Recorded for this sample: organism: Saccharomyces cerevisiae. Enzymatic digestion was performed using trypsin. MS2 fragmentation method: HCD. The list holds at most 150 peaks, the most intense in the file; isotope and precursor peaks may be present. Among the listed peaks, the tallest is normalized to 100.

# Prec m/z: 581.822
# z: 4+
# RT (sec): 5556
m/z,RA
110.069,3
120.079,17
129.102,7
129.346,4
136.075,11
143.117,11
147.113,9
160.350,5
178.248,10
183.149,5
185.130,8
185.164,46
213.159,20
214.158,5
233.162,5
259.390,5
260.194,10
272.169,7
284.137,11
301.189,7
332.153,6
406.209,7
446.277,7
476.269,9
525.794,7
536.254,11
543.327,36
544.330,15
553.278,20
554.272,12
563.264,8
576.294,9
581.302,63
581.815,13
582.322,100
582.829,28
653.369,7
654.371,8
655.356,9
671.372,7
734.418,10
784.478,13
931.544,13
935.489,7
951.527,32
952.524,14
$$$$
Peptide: VILESHSKPTDSVFLQPWIK
Match probability: 90%
Runners-up: none
Molecular formula: C109H170N26O30; Monoisotopic mass: 2323.2576 Da; Explained intensity: 34%; Cleavages seen: 8 of 19; Precursor neutral mass: 2323.259 Da; Order not fixed by the main ion series: V1-I2, L3-E4, S5-V13, L15-Q16
Explained peaks: 185.164 = a2, 543.327 = y4, 213.159 = b2, 120.079 = immonium F, 544.330 = y4 iso1, 931.544 = y7, 784.478 = y6, 284.137 = int(PW), 260.194 = y2, 147.113 = y1, 654.371 = y5-NH3, 129.102 = y1-H2O, 935.489 = y16++, 272.169 = y4++, 446.277 = y3, 110.069 = immonium H